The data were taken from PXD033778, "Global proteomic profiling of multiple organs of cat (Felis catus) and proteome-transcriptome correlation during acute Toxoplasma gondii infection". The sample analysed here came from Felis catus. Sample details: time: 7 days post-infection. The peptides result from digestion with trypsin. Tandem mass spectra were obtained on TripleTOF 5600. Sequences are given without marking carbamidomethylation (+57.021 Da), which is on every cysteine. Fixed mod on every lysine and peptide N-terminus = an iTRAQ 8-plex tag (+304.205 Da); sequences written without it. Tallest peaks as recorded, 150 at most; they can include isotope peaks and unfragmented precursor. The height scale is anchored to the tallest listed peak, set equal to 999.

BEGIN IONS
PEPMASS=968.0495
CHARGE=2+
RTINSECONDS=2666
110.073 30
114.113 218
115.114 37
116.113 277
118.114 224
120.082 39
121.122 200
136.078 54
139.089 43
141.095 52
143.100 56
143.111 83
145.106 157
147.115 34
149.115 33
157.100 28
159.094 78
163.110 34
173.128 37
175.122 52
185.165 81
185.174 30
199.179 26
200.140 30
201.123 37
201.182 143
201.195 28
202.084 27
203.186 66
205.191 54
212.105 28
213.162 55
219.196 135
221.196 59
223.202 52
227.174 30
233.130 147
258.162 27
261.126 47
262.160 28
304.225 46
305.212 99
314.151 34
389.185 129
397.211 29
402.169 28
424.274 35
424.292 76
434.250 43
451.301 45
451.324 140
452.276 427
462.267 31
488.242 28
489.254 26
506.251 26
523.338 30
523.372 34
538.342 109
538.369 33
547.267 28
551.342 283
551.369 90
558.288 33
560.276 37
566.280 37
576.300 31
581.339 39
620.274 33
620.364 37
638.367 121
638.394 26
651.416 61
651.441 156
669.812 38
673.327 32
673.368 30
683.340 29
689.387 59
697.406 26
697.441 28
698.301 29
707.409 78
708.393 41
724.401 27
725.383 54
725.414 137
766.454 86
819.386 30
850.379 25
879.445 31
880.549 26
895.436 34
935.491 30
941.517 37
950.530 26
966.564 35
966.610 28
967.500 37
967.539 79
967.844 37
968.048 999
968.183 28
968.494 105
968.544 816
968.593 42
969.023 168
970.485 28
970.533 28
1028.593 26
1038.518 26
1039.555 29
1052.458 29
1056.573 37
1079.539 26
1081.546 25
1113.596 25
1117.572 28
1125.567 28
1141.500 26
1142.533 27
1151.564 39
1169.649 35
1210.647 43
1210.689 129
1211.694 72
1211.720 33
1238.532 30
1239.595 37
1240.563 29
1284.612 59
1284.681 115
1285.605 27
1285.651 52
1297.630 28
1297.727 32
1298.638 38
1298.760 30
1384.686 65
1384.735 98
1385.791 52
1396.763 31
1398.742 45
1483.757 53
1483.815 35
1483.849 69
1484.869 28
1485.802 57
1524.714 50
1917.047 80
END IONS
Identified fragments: y1 +K (451.324), y2 +S (538.342), y3 +L (651.441), y4 +D (766.454), y8 (1210.689), y9 +S (1297.727), y10 +S (1384.735), y11 +V (1483.815), b1 +F (452.276), b2 +V (551.342), b4 +SS (725.414), b7 +PFS (1056.573), b8 +L (1169.649), b9 +D (1284.681), b3-18 (620.364), b4-18 (707.409), a1 (424.292), prec(2+) (968.048), cleaved tag (305.212), reporter (114.113), reporter (115.114), reporter (116.113), reporter (118.114), reporter (121.122), prec(2+) iso1 (968.544), y8 iso1 (1211.694)
Hits:
- FVSSPFSLDLSK | 99%
PTMs: only the fixed ones
Formula: C76[13C]14H143N19[15N]2O25
Precursor error: -6.7 ppm
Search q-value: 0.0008
From protein: C4a anaphylatoxin (A0ABI7YU38)
Organism: Felis catus